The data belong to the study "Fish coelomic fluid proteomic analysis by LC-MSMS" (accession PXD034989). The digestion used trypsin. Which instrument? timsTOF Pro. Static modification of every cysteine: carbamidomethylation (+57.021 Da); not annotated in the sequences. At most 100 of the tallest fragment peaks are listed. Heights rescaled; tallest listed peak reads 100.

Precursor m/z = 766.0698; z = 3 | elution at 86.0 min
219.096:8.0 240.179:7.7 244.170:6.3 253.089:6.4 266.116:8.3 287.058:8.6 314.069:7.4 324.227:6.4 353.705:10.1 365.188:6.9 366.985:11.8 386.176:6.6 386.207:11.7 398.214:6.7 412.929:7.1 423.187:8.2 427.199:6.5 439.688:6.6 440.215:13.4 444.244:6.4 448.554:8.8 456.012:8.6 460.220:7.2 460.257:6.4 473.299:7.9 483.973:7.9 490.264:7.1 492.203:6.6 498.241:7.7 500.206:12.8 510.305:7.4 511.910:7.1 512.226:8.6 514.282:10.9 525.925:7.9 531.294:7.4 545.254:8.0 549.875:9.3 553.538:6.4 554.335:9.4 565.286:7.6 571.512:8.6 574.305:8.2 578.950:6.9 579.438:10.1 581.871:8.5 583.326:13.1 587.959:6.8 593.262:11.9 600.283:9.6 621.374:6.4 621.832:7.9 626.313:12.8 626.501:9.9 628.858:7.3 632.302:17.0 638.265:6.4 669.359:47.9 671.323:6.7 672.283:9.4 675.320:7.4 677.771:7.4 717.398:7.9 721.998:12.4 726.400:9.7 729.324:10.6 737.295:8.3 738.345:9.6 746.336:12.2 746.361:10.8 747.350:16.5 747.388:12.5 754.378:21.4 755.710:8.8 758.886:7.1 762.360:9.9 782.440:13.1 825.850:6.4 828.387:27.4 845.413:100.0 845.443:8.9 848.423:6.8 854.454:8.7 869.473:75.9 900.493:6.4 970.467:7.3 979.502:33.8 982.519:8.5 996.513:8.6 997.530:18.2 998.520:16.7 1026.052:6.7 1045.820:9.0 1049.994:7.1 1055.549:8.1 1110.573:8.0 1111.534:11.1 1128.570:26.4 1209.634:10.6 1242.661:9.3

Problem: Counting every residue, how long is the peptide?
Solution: 21 residues in total.

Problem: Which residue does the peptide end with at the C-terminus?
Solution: That is lysine (K).

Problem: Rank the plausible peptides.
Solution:
  FVNAEANVPILMQSLDNPVPK: confident

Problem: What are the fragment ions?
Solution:
324.227 int PIL
440.215 int LDNP
460.220 int LMQS
490.264 y9-H2O++
554.335 y5+
583.326 int PILMQ
632.302 b6+
669.359 y6+
717.398 y13-H2O++
726.400 y13++
729.324 b7-NH3+
782.440 y7+
828.387 b8-NH3+
845.413 b8+
869.473 y8+
997.530 y9+
1055.549 b10+
1111.534 y10-NH3+
1128.570 y10+

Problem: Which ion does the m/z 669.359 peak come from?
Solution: m/z 669.359 is identified as y6+, representing the last 6 residues (DNPVPK), charge 1+.

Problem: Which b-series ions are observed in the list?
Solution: b6, b8 and b10.